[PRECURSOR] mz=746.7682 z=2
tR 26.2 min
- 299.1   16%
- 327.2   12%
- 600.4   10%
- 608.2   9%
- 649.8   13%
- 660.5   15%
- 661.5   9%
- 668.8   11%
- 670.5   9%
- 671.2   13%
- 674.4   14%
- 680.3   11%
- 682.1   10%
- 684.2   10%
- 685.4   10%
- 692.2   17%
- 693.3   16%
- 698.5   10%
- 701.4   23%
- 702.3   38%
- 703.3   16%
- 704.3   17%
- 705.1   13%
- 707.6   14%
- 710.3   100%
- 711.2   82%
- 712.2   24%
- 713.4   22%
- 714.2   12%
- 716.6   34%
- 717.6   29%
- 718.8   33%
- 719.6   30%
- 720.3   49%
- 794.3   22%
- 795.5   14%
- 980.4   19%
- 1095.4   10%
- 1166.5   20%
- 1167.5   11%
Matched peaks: 608.2 -> y4 | 794.3 -> y6 +DA | 980.4 -> y8 +GE | 1095.4 -> y9 +D | 1166.5 -> y10 +A | 327.2 -> b2 +YY | 299.1 -> a2 | 795.5 -> y6 iso1 | 1167.5 -> y10 iso1
Shortlist:
#1 YYADGEDAY[+79.9663]AM[+15.9949]K, probability 90%
Modified residues: phosphorylation on Y9 and oxidation on M11; Formula: C62H86N13O26PS; Monoisotopic mass: 1491.5265 Da; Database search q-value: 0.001; Precursor neutral mass: 1491.522 Da; Residues the ladder does not order: G5-E6, D7-A8, Y9-K12

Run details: The sample is from Homo sapiens. The study identifies direct substrates of the tyrosine phosphatase SHP2 (PTPN11) by combining three phosphoproteomic experiments in SHP2-knockout HEK293 cells re-expressing wild-type or substrate-trapping (C459S/D425A) SHP2 after EGF stimulation. The experiments are pull-down of the trapping mutant complex, global phosphotyrosine profiling, and an in vitro dephosphorylation assay of vanadate-released trapped substrates. DOK1 pull-downs were used for validation. Digestion enzyme: trypsin. Instrument and fragmentation method: LTQ Orbitrap Velos, CID. Fragments were measured at unit resolution, so match them within 0.5 m/z.